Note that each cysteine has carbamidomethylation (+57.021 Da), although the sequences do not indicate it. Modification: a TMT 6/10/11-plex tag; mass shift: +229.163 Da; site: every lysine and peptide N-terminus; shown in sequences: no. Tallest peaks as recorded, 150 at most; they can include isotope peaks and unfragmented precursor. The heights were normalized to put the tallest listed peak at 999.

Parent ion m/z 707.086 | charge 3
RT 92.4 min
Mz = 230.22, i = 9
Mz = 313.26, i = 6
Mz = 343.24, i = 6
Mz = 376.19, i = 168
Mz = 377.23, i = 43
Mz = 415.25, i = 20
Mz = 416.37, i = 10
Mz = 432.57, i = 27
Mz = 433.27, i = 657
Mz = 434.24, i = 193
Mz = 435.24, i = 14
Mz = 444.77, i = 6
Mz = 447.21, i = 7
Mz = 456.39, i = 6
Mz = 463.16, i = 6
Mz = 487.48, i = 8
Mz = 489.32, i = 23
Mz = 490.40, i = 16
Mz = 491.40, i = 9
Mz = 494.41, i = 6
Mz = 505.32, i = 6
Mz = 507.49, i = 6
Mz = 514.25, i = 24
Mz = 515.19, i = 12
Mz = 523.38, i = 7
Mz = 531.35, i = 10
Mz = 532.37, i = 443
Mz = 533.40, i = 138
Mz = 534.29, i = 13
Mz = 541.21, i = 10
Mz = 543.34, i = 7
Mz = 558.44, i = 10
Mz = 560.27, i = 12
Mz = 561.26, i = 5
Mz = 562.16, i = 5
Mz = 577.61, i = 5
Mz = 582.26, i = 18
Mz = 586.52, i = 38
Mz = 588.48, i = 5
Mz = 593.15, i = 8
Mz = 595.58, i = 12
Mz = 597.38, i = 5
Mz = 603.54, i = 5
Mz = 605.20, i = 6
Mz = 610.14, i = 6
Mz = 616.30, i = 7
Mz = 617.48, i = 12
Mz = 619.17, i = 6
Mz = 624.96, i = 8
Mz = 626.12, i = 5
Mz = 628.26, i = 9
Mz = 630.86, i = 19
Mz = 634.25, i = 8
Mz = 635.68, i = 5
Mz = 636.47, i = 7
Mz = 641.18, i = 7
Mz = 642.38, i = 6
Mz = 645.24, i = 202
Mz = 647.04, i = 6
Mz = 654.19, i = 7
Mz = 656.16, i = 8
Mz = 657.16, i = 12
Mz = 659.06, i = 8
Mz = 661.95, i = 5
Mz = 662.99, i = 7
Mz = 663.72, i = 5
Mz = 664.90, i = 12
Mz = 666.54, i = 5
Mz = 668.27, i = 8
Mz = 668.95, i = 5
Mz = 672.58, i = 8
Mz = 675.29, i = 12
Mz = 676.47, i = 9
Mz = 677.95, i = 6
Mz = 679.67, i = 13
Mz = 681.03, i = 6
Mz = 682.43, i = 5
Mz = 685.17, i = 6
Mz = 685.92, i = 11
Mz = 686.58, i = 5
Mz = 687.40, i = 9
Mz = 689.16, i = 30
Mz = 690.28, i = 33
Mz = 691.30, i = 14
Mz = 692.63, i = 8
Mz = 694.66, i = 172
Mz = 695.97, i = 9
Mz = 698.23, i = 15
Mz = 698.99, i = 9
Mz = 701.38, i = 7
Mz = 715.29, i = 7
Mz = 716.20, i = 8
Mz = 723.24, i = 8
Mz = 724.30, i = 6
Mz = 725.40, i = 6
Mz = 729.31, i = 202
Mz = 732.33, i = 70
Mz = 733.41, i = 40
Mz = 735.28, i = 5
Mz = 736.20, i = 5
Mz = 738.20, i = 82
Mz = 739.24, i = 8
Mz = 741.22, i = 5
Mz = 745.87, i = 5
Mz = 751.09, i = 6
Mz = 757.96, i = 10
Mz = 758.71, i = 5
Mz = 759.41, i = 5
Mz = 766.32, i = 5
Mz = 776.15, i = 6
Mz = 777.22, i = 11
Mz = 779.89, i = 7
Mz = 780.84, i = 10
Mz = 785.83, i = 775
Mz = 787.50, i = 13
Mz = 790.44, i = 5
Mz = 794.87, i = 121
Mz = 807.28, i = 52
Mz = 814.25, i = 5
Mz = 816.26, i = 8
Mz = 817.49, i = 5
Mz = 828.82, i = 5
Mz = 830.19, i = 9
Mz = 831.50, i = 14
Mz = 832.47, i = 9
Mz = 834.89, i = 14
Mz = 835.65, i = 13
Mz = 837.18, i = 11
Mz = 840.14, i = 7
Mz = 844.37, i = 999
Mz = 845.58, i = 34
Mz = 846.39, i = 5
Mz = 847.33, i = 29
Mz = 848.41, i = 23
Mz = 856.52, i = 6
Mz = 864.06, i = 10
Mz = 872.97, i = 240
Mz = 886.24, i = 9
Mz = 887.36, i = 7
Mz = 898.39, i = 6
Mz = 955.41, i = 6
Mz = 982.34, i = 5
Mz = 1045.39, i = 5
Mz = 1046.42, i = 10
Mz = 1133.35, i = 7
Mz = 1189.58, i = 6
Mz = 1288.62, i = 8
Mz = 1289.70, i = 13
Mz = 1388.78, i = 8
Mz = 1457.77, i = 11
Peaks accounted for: y1 at 376.19 | y2 at 433.27 | y3 at 532.37 | b5 at 847.33 | b12 2+ at 738.20 | b13 2+ at 794.87 | b14 2+ at 844.37 | b15 2+ at 872.97 | y3-H2O at 514.25 | b13-H2O 2+ at 785.83 | y4 or b10 2+ at 645.24 | y12 2+ or b11 2+ at 694.66 | b12-H2O 2+ or b12-NH3 2+ at 729.31 | y1 iso1 at 377.23 | y2 iso1 at 434.24 | y3 iso1 at 533.40
Peptide call: LFEIDPTSGVVSLVGK (99%)
Elemental formula: C92[13C]8H165N19[15N]2O28; Calculated monoisotopic mass: 2118.2342 Da; Cleavages seen: 5 of 15; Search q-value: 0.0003; Taxon: Homo sapiens; Measured neutral mass: 2118.236 Da; Stretches of unproven order: L1-D5, P6-S12

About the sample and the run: This one is from Homo sapiens. Conditions of this sample: material: cells (streptavidin-enriched proximity-labeled proteins); genotype: doxycycline-inducible AT1R-APEX overexpression; extract: biotin-streptavidin enrichment; method: TMT multiplexed labeling, Orbitrap. Proteins were subjected to digestion with trypsin. Tandem mass spectra were obtained by CID. MS2 resolution: low (0.5 m/z tolerance).